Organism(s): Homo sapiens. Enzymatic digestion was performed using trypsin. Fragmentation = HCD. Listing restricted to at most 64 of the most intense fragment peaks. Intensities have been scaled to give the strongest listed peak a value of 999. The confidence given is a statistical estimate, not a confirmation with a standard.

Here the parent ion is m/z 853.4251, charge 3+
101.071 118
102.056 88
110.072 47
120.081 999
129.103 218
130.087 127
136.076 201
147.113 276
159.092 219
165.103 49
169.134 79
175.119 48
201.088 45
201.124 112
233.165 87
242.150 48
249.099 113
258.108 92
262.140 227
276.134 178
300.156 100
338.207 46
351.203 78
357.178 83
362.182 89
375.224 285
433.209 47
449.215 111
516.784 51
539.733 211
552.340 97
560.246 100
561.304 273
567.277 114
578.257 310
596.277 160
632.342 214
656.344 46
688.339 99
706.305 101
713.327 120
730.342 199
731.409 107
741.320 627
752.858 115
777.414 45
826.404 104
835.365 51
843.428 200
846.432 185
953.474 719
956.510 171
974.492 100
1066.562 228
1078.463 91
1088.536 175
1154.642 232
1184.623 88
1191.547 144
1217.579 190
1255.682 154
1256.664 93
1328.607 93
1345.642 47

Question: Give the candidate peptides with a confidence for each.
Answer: [-17.0265]-QHLSEYLVLFQENQDVAWLDK
Confidence: secure, 99%

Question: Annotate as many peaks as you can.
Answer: 147.113 y1 +K, 262.140 y2 +D, 375.224 y3 +L, 561.304 y4 +W, 632.342 y5 +A, 731.409 y6 +V, 846.432 y7 +D, 974.492 y8 +Q, 1088.536 y9 +N, 1217.579 y10 +E, 1345.642 y11 +Q, 249.099 b2 +[-17.0265]-QH, 362.182 b3 +L, 449.215 b4 +S, 578.257 b5 +E, 741.320 b6 +Y, 953.474 b8 +LV, 1066.562 b9 +L, 129.103 y1-H2O, 130.087 y1-NH3, 1328.607 y11-NH3, 560.246 b5-H2O, 713.327 a6, 201.124 int LS, 258.108 int QE, 276.134 int FQ, 101.071 Q immonium, 102.056 E immonium, 110.072 H immonium, 120.081 F immonium, 136.076 Y immonium, 159.092 W immonium

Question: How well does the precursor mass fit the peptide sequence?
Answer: m/z calculated: 853.4236. Resulting error: +1.8 ppm.

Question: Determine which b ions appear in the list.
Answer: b2, b3, b4, b5, b6, b8 and b9.

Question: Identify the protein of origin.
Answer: Vacuolar protein sorting-associated protein 53 homolog (VPS53, Q5VIR6), residues 263 to 283.

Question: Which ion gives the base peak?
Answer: m/z 120.081: F immonium, the immonium ion of phenylalanine.